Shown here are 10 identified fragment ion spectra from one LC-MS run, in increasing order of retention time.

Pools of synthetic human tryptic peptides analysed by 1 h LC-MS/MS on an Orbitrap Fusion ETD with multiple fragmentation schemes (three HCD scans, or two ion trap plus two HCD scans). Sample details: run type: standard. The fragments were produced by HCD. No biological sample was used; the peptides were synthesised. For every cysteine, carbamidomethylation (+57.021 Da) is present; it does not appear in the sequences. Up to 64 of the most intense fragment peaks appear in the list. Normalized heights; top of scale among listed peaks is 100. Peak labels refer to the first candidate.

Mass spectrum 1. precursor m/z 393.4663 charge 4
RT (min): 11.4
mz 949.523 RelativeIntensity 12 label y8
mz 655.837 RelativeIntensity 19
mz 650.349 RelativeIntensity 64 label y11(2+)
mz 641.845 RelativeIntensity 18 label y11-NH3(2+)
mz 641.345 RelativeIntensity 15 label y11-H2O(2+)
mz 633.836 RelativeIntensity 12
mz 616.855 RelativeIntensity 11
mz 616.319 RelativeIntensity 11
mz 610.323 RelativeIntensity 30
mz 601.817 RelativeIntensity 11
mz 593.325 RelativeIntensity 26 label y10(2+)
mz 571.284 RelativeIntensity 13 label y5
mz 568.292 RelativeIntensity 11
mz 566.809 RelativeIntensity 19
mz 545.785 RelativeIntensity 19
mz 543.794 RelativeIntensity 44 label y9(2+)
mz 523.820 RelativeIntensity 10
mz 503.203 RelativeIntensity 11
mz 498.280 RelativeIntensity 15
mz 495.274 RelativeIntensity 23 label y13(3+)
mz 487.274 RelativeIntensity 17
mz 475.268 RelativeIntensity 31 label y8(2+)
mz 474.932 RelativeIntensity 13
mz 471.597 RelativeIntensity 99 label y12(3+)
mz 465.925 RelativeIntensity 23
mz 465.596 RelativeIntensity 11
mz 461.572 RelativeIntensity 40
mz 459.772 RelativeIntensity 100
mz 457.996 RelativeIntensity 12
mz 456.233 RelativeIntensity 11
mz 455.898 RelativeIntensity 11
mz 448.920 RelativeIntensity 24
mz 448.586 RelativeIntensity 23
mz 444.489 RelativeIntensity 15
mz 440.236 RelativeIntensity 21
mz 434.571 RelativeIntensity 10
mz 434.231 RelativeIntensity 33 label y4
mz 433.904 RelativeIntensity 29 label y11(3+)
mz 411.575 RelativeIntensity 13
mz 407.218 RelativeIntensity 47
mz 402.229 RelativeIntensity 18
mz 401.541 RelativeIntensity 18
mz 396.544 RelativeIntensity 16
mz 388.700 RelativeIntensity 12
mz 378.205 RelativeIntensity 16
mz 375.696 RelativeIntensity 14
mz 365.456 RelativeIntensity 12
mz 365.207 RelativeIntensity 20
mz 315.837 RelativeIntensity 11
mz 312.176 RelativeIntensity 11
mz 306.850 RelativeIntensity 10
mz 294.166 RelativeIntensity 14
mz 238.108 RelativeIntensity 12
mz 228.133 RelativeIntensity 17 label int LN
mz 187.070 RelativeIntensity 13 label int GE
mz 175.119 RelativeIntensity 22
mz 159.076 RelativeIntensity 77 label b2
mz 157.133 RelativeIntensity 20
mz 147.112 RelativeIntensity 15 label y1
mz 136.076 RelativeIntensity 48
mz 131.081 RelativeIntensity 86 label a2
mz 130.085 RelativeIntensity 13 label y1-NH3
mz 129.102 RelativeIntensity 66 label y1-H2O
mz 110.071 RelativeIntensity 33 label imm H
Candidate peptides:
1. SALNVHHKLHTGEK: 99%
Precursor neutral mass: 1569.836 Da

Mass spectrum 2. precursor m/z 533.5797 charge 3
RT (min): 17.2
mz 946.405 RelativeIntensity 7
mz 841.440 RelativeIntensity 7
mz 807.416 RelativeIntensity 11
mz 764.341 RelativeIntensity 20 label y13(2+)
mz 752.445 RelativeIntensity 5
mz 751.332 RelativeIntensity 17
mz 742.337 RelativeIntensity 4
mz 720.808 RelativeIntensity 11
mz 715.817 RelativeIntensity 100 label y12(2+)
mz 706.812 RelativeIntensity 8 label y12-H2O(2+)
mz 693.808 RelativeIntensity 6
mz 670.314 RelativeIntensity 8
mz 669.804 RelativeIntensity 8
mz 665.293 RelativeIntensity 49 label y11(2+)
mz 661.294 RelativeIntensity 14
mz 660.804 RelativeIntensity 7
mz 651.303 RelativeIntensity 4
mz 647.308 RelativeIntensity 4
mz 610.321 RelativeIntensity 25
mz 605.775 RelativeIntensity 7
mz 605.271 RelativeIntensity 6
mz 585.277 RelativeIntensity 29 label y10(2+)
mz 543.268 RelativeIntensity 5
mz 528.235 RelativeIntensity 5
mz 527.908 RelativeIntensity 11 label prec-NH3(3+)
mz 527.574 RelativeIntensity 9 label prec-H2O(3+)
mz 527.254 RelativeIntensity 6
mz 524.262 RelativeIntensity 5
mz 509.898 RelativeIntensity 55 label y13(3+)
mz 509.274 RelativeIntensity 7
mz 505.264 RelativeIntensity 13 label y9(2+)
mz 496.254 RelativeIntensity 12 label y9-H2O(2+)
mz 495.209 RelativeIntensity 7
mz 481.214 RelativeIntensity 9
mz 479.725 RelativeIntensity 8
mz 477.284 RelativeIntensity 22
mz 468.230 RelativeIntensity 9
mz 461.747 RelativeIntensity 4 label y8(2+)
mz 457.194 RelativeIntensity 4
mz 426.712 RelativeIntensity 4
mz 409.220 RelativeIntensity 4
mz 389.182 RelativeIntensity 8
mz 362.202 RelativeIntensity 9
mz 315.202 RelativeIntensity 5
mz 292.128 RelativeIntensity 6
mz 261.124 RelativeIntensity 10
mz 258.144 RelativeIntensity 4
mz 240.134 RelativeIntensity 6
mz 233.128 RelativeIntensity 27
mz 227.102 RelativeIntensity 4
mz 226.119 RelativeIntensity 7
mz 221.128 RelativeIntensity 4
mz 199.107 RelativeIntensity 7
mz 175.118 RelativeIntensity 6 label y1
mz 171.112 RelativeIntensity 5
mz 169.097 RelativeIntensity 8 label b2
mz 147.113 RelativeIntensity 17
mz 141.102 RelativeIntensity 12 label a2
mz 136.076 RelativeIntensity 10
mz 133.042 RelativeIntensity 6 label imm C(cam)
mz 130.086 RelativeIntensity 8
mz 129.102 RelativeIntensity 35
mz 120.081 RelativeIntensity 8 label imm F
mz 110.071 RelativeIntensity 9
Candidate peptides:
1. APTCCSTGRFTQGR: 90%
Precursor neutral mass: 1597.717 Da

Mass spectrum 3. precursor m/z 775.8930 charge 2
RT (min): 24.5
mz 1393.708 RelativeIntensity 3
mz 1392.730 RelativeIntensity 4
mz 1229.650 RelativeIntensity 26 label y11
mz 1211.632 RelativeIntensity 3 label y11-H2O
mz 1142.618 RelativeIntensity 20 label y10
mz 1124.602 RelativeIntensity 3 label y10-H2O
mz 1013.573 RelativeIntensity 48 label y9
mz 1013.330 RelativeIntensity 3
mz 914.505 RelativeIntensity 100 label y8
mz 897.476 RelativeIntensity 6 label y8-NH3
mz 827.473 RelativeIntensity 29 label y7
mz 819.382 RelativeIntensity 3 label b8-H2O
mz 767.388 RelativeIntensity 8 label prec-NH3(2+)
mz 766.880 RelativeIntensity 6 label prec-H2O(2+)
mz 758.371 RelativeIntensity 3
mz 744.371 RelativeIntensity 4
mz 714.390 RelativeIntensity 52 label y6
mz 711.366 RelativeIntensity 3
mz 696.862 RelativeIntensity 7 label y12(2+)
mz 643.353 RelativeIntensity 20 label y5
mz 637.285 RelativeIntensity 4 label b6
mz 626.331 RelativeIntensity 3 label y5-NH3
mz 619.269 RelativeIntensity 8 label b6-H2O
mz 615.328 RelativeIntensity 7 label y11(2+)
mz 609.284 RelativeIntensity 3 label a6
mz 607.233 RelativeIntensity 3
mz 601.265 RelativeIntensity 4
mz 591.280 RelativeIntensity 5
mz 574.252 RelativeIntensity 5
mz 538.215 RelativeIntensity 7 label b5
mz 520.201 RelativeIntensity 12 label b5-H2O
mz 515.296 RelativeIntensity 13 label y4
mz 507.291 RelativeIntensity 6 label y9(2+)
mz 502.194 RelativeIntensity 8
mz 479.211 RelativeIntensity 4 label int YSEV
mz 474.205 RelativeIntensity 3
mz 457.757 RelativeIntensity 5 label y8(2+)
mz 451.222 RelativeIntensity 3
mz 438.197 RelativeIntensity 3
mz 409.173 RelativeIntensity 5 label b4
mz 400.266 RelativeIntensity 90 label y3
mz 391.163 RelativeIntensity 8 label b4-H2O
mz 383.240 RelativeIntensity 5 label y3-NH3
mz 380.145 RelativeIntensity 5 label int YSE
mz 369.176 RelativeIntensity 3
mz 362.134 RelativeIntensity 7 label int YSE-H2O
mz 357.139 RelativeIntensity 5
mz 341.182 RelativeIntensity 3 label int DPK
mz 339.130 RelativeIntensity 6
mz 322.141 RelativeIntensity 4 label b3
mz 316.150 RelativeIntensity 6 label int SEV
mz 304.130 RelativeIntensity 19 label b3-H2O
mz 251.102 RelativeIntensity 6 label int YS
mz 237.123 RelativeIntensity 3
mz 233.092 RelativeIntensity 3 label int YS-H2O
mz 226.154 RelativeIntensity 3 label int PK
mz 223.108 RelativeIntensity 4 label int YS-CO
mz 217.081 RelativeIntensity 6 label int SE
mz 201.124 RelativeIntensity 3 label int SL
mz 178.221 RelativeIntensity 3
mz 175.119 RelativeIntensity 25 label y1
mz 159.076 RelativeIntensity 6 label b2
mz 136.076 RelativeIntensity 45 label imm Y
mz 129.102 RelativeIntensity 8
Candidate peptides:
1. GTYSEVSLAQDPKR: 99%
Precursor neutral mass: 1549.771 Da

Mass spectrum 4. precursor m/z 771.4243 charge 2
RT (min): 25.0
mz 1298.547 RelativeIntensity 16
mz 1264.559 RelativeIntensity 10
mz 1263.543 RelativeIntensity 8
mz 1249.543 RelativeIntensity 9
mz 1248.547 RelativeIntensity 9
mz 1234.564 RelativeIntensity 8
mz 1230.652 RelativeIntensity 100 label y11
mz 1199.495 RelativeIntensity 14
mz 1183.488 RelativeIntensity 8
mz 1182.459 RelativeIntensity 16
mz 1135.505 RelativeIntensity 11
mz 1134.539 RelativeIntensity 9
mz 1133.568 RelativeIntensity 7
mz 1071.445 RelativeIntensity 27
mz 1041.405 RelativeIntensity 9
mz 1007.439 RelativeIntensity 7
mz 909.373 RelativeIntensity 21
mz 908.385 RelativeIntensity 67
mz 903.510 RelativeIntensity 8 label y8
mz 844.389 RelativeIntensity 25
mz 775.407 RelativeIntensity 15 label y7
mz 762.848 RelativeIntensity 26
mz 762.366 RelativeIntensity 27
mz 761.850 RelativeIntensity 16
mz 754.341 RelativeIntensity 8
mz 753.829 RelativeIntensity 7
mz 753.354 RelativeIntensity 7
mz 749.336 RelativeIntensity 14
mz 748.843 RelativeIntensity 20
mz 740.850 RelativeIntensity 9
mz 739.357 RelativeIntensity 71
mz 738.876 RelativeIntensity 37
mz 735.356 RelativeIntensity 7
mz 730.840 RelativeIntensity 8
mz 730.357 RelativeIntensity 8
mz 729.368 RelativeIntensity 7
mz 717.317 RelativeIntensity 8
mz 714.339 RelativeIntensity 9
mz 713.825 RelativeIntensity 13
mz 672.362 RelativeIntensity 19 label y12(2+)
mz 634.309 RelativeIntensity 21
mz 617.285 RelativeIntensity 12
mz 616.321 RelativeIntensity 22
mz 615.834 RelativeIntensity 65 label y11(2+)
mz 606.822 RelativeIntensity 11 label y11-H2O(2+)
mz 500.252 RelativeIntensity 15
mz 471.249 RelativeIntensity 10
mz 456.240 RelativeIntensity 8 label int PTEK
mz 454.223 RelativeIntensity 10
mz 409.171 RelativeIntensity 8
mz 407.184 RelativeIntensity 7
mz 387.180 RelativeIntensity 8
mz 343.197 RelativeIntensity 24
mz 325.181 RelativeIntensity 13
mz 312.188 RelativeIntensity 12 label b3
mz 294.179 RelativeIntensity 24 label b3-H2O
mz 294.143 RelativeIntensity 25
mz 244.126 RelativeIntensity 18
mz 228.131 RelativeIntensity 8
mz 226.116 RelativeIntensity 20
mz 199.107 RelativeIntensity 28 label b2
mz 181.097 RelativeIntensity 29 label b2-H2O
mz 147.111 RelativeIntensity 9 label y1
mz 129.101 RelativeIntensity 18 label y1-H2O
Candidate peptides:
1. PTIPTEKPTISTEK: 90%
Precursor neutral mass: 1540.834 Da

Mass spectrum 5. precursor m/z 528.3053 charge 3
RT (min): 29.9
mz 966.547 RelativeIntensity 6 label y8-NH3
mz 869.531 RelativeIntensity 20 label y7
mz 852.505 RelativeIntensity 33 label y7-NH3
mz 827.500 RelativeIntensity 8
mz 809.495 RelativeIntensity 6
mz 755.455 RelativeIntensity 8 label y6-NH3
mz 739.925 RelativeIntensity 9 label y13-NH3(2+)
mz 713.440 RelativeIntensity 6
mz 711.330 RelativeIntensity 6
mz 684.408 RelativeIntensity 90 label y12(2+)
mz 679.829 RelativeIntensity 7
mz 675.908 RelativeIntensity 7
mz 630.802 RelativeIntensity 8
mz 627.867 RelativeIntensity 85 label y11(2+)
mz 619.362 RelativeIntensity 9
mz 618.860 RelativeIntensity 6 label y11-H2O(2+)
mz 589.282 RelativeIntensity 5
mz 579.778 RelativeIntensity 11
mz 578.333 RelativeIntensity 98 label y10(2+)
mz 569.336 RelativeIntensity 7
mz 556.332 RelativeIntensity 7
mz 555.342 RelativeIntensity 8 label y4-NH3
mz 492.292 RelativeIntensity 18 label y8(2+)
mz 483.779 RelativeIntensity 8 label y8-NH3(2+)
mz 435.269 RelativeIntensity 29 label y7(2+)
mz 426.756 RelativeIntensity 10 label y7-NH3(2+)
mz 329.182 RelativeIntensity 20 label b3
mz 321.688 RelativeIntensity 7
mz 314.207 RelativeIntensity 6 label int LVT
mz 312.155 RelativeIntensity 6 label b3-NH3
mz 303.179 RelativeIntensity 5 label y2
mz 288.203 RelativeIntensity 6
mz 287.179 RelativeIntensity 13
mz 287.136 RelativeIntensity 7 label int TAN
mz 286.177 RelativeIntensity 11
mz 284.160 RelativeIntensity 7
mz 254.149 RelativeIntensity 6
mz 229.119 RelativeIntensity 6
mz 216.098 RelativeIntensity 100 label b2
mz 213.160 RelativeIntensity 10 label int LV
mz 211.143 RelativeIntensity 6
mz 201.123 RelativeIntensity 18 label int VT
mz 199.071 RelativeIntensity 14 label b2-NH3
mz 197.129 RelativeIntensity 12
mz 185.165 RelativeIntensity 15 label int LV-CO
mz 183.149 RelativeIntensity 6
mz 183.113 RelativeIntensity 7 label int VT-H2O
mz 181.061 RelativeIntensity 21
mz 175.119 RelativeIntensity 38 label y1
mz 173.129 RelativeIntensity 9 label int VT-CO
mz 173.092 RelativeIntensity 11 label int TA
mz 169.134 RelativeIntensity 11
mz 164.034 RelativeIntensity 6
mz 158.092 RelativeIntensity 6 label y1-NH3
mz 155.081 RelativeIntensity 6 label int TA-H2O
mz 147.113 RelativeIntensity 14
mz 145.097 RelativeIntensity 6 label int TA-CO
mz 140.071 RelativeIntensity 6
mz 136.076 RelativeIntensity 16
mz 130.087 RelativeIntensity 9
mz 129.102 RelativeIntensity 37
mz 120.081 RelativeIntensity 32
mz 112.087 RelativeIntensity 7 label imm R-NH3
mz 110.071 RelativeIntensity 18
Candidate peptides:
1. SQLVTANPSIIRQR: 99%
Precursor neutral mass: 1581.894 Da

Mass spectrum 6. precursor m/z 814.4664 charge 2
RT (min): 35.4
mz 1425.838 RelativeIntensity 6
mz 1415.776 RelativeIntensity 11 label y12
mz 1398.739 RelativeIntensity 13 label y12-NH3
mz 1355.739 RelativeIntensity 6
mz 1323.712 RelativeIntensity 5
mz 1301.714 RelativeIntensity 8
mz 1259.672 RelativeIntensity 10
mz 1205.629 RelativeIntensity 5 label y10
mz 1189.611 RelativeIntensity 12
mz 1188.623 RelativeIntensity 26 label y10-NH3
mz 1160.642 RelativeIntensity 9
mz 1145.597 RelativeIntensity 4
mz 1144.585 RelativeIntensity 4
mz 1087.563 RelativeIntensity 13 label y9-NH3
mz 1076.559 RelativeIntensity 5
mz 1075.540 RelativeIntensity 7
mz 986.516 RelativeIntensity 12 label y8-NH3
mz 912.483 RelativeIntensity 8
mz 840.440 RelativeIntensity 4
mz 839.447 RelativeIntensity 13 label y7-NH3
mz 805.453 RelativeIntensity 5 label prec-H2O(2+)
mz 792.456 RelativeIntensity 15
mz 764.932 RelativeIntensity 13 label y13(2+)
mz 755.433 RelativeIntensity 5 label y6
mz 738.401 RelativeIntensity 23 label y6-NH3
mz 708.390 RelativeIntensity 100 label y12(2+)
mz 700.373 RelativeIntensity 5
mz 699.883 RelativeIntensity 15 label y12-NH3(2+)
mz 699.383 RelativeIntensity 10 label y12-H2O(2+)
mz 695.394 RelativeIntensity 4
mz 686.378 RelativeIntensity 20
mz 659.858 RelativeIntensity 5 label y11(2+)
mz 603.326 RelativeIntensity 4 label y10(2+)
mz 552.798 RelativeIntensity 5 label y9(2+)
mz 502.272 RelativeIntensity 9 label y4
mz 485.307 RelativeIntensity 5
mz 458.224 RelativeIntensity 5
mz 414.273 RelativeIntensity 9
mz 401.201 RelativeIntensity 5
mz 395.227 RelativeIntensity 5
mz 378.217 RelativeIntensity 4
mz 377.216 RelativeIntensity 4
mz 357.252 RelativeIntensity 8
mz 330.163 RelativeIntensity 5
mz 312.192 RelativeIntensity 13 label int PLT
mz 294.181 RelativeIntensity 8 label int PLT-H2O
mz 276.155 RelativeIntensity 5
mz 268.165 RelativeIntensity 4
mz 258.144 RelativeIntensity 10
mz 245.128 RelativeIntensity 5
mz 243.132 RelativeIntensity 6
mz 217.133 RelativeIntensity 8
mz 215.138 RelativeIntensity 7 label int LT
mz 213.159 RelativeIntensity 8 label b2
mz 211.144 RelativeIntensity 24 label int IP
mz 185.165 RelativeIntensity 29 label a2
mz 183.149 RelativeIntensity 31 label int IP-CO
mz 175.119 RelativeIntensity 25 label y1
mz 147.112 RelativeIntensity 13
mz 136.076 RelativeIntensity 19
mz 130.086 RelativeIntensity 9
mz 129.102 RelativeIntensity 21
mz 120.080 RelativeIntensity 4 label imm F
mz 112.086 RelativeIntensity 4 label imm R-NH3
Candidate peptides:
1. VIPLTTFTPRQQAR: 99%
Precursor neutral mass: 1626.918 Da

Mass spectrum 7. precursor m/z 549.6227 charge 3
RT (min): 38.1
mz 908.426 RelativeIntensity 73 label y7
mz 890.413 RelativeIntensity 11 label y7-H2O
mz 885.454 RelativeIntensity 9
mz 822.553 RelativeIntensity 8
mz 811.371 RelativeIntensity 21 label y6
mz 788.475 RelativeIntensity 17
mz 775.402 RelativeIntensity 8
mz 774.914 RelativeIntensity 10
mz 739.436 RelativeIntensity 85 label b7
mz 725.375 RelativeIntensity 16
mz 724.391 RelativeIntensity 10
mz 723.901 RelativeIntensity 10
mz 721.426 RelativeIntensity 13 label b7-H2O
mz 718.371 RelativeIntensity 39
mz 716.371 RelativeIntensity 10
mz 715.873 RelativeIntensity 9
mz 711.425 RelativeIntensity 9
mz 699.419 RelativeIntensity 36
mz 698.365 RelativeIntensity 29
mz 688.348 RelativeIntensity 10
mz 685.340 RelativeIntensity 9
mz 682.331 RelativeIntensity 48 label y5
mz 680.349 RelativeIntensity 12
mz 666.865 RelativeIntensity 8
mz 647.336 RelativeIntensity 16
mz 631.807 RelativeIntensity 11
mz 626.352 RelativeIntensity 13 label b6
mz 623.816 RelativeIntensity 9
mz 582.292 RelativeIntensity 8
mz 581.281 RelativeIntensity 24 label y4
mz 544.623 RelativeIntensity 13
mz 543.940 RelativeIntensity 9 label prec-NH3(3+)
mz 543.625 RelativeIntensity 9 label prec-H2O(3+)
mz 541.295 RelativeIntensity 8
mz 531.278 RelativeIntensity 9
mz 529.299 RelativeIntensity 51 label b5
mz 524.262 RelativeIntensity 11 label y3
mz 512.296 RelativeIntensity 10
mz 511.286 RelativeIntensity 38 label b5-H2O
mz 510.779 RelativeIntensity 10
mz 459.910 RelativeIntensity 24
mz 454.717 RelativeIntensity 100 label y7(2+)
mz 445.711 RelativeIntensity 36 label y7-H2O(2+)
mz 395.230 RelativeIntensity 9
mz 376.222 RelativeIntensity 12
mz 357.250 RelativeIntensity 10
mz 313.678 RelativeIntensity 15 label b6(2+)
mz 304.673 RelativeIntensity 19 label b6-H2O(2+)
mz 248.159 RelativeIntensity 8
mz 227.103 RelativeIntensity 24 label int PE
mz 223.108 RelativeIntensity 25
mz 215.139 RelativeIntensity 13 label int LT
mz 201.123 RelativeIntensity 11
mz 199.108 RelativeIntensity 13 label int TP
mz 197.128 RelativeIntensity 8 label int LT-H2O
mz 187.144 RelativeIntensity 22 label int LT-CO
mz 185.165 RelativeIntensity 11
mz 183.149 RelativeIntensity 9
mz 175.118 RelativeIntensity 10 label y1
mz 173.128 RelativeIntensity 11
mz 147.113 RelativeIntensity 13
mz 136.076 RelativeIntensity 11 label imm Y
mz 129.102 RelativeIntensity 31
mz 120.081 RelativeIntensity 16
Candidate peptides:
1. KGELTPLPETGYWR: 99%
Precursor neutral mass: 1645.846 Da

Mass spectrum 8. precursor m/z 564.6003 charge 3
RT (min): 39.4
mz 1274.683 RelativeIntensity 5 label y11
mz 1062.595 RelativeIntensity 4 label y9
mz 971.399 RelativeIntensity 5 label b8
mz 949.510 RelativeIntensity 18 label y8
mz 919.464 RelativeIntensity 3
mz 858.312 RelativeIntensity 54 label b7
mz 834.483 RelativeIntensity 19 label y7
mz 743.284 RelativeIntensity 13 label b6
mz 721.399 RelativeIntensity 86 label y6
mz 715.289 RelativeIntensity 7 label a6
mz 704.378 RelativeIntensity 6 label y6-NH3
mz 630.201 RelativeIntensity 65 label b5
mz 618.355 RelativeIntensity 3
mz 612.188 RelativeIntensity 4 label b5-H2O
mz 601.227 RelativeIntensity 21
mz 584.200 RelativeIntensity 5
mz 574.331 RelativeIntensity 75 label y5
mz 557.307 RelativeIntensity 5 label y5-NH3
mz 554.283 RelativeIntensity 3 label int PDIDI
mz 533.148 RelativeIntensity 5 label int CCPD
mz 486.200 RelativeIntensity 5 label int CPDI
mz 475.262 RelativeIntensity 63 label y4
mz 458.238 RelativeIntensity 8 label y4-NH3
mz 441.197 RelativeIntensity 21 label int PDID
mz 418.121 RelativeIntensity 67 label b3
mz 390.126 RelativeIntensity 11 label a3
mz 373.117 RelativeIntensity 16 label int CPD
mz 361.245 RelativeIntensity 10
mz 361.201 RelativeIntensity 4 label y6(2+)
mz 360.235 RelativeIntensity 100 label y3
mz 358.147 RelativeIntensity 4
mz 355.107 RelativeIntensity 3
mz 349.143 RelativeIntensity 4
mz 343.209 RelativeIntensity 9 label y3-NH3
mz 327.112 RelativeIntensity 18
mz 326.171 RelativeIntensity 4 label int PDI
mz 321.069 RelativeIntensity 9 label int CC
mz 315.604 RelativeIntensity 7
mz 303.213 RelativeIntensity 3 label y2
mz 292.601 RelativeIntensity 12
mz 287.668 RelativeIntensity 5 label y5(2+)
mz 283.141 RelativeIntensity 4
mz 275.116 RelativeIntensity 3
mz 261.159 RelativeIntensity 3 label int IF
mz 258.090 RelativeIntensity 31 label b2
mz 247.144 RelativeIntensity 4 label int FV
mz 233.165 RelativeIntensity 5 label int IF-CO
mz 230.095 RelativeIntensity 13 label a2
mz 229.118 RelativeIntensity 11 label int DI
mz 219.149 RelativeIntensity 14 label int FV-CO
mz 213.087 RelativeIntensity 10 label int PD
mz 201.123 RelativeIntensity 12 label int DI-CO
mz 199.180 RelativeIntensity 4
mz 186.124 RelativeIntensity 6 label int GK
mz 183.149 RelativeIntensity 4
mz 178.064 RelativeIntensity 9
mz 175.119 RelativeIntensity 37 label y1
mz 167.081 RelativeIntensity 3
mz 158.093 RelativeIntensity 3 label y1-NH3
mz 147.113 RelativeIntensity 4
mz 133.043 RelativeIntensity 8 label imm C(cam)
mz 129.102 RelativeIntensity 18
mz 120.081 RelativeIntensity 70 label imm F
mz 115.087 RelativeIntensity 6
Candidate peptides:
1. PCCPDIDIFVDGKR: 99%
Precursor neutral mass: 1690.779 Da

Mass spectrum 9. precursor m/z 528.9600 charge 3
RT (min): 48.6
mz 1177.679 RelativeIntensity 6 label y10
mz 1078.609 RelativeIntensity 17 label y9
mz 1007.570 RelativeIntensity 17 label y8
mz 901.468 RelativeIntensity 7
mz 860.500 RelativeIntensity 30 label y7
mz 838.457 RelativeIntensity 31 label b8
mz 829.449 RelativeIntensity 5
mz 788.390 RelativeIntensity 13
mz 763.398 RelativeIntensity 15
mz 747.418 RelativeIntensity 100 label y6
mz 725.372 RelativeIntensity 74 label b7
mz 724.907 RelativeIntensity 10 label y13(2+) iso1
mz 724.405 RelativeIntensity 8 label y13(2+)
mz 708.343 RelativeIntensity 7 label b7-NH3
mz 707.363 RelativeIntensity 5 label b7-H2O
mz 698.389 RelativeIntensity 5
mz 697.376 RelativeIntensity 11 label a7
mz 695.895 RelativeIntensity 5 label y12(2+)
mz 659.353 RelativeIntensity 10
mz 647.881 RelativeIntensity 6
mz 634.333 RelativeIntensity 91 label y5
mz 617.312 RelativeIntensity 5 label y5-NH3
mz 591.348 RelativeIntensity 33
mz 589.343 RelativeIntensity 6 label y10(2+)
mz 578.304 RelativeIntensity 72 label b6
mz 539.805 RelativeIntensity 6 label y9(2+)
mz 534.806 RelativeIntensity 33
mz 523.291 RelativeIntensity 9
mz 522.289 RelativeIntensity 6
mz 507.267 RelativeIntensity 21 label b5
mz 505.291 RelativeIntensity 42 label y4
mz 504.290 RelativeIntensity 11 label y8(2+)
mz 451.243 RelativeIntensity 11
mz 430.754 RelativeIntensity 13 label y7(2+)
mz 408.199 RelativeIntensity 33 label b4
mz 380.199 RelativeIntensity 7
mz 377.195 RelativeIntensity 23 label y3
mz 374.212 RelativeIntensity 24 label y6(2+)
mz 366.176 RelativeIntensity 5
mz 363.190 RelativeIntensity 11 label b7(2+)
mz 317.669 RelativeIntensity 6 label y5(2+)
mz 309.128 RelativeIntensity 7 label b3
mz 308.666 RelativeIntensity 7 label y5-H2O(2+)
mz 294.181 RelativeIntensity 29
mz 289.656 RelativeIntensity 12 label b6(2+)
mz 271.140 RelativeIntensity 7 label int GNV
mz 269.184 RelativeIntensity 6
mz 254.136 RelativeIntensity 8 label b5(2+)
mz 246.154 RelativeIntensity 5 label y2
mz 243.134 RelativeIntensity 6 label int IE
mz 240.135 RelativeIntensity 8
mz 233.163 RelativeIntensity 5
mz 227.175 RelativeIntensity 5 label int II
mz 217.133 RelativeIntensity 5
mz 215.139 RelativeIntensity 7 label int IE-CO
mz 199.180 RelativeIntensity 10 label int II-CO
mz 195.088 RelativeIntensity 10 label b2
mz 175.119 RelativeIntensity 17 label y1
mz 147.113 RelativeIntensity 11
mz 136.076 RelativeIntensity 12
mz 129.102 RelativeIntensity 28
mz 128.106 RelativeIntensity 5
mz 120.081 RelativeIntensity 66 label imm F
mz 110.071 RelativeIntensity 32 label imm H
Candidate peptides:
1. HGNVVAFIIEKMAR: 99%
Precursor neutral mass: 1583.858 Da

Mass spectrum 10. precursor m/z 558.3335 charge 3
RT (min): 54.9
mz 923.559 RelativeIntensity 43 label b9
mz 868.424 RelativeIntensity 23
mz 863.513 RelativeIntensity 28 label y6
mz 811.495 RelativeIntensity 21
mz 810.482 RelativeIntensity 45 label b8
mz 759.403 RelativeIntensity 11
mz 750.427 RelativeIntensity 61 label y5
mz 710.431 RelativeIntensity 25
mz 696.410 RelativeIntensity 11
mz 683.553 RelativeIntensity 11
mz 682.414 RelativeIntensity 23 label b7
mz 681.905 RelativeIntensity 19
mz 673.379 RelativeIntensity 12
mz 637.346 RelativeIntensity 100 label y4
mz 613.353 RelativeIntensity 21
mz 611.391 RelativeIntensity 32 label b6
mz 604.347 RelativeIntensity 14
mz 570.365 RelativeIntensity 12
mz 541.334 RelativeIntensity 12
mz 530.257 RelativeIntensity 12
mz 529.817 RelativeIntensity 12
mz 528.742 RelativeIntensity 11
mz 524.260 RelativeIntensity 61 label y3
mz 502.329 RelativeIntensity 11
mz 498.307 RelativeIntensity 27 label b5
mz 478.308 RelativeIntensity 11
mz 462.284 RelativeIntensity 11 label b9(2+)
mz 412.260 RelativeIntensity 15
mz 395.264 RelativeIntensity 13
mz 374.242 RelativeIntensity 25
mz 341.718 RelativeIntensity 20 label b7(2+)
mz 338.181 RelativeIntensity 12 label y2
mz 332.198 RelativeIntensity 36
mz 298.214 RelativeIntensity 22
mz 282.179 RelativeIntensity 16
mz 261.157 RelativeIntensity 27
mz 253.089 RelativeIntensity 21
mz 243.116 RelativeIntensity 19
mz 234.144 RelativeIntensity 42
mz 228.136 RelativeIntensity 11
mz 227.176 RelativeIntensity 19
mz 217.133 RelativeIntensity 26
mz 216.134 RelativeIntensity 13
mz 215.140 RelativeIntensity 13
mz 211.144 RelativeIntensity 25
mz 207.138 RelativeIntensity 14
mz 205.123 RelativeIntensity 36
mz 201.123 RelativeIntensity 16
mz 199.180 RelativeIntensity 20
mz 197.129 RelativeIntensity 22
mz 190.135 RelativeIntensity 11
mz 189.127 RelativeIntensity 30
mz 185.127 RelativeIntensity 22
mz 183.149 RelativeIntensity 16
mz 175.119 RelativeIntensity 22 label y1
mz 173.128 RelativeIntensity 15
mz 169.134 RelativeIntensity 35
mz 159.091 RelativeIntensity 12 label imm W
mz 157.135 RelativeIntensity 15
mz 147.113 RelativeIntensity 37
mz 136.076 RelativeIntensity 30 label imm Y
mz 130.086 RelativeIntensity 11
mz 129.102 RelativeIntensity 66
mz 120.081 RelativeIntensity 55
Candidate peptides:
1. KGNVVLAQLLIWYR: 99%
Precursor neutral mass: 1671.979 Da